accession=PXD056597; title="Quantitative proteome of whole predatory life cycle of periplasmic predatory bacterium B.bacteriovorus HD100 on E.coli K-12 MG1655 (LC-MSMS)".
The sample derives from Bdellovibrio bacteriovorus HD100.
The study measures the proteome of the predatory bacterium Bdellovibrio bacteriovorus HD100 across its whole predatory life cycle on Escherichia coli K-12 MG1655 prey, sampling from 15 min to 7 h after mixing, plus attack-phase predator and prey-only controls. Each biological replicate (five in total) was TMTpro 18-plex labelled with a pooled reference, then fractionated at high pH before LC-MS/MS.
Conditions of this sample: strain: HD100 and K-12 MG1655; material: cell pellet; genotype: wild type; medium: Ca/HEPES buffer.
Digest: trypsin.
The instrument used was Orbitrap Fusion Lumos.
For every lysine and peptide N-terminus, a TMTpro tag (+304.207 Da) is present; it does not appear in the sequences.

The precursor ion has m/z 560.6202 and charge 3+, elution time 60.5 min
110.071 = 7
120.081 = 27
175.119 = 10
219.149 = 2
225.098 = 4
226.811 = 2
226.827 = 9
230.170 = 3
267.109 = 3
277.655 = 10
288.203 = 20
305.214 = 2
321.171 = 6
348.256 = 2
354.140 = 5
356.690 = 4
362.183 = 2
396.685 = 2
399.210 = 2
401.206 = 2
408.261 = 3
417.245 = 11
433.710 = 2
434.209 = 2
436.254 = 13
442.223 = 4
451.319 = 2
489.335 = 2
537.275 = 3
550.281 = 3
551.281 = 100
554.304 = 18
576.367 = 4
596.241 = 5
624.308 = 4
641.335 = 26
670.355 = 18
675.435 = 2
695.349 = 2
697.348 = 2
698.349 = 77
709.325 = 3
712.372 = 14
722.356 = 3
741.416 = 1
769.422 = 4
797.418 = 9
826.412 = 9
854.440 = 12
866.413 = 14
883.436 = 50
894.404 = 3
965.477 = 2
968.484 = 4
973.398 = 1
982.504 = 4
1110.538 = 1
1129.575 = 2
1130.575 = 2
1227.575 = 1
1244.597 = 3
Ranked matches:
* MDFVGNASHELR [near certain]
PTMs: only the fixed ones
Formula: C66[13C]7H115N19[15N]2O22S
Calculated monoisotopic mass: 1678.8422 Da
Mass error: -2.0 ppm
Intensity explained: 90%
Cleavages seen: 11 of 11
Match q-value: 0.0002
From protein: histidine kinase (phoR, Q6MP47)
Taxon: Bdellovibrio bacteriovorus
Stretches of unproven order: none
Fragment matches: 110.071 [immonium H]; 120.081 [immonium F]; 175.119 [y1]; 225.098 [internal-SH]; 267.109 [internal-HE]; 277.655 [y4^2]; 288.203 [y2]; 305.214 [tag ion]; 321.171 [y5^2]; 354.140 [internal-SHE]; 356.690 [y6^2]; 408.261 [a1]; 417.245 [y3]; 433.710 [y8-NH3^2]; 434.209 [y8-NH3^2 isotope]; 436.254 [b1]; 442.223 [y8^2]; 537.275 [y4-NH3]; 551.281 [b2]; 554.304 [y4]; 624.308 [y5-NH3]; 641.335 [y5]; 670.355 [a3]; 695.349 [y6-NH3]; 698.349 [b3]; 712.372 [y6]; 769.422 [a4]; 797.418 [b4]; 826.412 [y7]; 854.440 [b5]; 866.413 [y8-NH3]; 883.436 [y8]; 965.477 [y9-NH3]; 968.484 [b6]; 982.504 [y9]; 1129.575 [y10]; 1130.575 [y10 isotope]; 1227.575 [y11-NH3]; 1244.597 [y11]